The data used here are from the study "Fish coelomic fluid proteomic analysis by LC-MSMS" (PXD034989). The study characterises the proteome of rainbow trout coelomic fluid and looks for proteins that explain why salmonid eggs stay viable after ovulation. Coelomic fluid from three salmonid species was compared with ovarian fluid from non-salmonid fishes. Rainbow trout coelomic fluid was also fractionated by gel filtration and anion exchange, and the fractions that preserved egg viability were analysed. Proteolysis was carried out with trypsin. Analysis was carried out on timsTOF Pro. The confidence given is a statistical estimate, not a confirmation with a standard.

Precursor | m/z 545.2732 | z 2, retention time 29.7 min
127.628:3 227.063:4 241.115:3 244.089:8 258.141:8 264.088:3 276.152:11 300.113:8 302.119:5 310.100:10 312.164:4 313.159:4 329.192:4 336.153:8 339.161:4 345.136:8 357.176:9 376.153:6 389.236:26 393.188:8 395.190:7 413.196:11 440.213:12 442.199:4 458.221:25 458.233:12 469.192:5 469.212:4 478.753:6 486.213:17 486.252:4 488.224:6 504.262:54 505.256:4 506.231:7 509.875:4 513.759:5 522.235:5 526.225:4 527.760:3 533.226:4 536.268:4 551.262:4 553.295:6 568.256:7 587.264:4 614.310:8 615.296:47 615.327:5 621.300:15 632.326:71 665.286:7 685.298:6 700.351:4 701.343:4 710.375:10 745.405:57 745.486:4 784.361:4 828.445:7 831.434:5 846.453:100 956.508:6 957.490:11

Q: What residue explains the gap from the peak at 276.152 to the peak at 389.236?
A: Observed 113.084, residue mass 113.084, matched to leucine or isoleucine (L/I).

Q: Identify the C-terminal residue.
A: K = lysine.

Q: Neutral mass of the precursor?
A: 1088.532 Da, obtained as 2 × (m/z − 1.00728).

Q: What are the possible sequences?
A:
1) DQTIQDLEK 99%

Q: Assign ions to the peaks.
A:
  276.152 y2
  389.236 y3
  504.262 y4
  632.326 y5
  745.405 y6
  846.453 y7
  244.089 b2
  345.136 b3
  458.221 b4
  258.141 y2-H2O
  486.252 y4-H2O
  614.310 y5-H2O
  615.296 y5-NH3
  828.445 y7-H2O
  956.508 y8-H2O
  957.490 y8-NH3
  478.753 y8-H2O++
  227.063 b2-NH3
  440.213 b4-H2O
  536.268 precursor-H2O++
  357.176 internal IQD
  486.213 internal QDLE

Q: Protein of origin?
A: Thyroxine-binding globulin (LOC109063184, A0A8C1XCG6, Cyprinus carpio), residues 269 to 277.